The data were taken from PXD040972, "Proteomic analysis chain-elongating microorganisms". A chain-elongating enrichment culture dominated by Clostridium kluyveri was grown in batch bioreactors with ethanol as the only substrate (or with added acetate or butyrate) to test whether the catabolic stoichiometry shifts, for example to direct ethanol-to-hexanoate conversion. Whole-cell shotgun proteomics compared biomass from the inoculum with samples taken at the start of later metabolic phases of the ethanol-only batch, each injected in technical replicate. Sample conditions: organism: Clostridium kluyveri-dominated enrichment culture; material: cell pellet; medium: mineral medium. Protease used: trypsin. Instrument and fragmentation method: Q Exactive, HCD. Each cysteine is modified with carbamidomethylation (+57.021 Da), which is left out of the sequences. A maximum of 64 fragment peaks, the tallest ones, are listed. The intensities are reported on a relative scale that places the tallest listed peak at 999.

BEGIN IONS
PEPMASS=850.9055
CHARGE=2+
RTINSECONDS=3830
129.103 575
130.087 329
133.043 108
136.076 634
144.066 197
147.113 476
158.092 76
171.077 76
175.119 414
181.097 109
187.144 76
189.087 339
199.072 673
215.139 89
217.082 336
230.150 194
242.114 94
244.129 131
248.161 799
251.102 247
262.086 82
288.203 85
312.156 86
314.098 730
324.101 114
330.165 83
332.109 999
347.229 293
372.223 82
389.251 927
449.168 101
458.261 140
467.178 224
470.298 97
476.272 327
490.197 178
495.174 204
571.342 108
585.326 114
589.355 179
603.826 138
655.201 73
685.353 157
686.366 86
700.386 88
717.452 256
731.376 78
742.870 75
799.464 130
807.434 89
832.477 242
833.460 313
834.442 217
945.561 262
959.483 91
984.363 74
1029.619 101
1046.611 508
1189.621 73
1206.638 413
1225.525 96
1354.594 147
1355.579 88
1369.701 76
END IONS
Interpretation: DTN[Deamidated]YCTLDKIEVTK, 0.99
Error: -0.6 ppm
Explained intensity: 74%
Cleavages seen: 12 of 13
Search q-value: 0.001
Stretches of unproven order: D1-T2
Identified fragments: 129.103 (y1-H2O), 130.087 (y1-NH3), 133.043 (immonium C(cam)), 136.076 (immonium Y), 147.113 (y1), 187.144 (int TL-CO), 189.087 (a2), 199.072 (b2-H2O), 215.139 (int TL), 217.082 (b2), 230.150 (y2-H2O), 244.129 (int DK), 248.161 (y2), 262.086 (int CT), 312.156 (int TLD-H2O), 314.098 (b3-H2O), 324.101 (int YC), 330.165 (int TLD), 332.109 (b3), 347.229 (y3), 458.261 (y4-H2O), 467.178 (a4), 470.298 (int LDKI), 476.272 (y4), 490.197 (int CTLD), 495.174 (b4), 571.342 (y5-H2O), 589.355 (y5), 603.826 (y10++), 655.201 (b5), 685.353 (y11++), 717.452 (y6), 742.870 (y12++), 832.477 (y7), 945.561 (y8), 984.363 (b8), 1046.611 (y9), 1189.621 (y10-NH3), 1206.638 (y10), 1354.594 (b11), 1369.701 (y11)